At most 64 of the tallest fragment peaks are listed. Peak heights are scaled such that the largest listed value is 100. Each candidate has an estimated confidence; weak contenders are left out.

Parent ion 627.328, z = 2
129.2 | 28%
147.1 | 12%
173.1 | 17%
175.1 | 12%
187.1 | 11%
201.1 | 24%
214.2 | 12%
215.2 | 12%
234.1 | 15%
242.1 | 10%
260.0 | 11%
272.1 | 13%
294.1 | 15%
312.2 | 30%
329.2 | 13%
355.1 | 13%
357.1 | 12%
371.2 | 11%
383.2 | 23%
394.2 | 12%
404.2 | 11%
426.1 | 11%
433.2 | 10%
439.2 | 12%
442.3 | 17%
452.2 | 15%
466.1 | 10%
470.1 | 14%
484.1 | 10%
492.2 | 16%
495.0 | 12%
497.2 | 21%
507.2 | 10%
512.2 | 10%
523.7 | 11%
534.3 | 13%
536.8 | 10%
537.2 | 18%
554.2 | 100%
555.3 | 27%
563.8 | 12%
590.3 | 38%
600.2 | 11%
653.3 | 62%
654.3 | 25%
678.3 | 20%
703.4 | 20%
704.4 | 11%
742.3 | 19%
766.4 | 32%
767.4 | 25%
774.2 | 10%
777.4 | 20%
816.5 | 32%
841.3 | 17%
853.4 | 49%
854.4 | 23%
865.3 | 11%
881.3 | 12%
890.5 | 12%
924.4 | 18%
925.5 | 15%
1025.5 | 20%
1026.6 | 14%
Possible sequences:
* GEDSHQLNLLK, secure
Modified residues: none
Formula: C53H88N16O19
Monoisotopic mass: 1252.6412 Da
Explained intensity: 17%
Bond coverage: 4 of 10
Organism: Trichodesmium erythraeum
Observed mass: 1252.641 Da
Stretches of unproven order: G1-E2, D3-N8
Peak annotations: {"y1-H2O": 129.2, "y1": 147.1, "b2": 187.1, "y2-H2O": 242.1, "y2": 260.0, "b4-H2O": 371.2, "y9^2+": 534.3, "b10^2+": 554.2, "b8": 881.3}

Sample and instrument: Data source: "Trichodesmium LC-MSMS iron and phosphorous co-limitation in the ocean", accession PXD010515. This sample is of Trichodesmium erythraeum IMS101 origin. Protease used: trypsin. The instrument was Orbitrap Fusion. Fragment tolerance: 0.5 m/z.